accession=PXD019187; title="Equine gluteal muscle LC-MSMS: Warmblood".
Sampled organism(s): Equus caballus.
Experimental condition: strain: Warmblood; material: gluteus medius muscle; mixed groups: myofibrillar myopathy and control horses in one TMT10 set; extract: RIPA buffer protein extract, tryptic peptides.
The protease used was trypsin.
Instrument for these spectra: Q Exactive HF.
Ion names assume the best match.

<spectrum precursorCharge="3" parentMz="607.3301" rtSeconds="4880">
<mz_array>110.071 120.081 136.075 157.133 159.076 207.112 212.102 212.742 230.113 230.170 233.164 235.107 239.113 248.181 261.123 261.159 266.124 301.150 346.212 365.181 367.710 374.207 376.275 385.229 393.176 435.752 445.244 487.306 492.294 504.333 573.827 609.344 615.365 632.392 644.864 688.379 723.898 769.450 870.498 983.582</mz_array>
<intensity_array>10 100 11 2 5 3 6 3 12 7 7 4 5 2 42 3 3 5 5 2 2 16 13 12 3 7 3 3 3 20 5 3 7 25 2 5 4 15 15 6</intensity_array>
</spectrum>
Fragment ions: 110.071 imm H, 120.081 imm F, 136.075 imm Y, 159.076 int. AS, 207.112 int. AY-28, 212.102 int. ASA-18, 230.113 int. ASA, 230.170 intact tag, 233.164 int. FL-28, 235.107 int. AY, 239.113 int. TH, 261.123 b_2, 261.159 int. FL, 266.124 int. HQ, 301.150 int. ASAA, 346.212 a_3, 374.207 b_3, 376.275 y_1, 385.229 y_4^2, 393.176 int. SAAY, 435.752 y_5^2, 445.244 b_4, 487.306 y_2-17, 492.294 y_6^2, 504.333 y_2, 573.827 y_7^2, 609.344 y_8^2, 615.365 y_3-17, 632.392 y_3, 644.864 y_9^2, 688.379 y_10^2, 723.898 y_11^2, 769.450 y_4, 870.498 y_5, 983.582 y_6
Proposed peptide: (+42.01)-AFLASAAYLTHQQK(+229.16)
Confidence: almost certain
Cleavages seen: 12 of 13; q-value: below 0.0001; Source protein: NADH dehydrogenase [ubiquinone] 1 beta subcomplex subunit 9 (NDUFB9, F7CIH7); Species: Equus caballus; Neutral mass: 1818.968 Da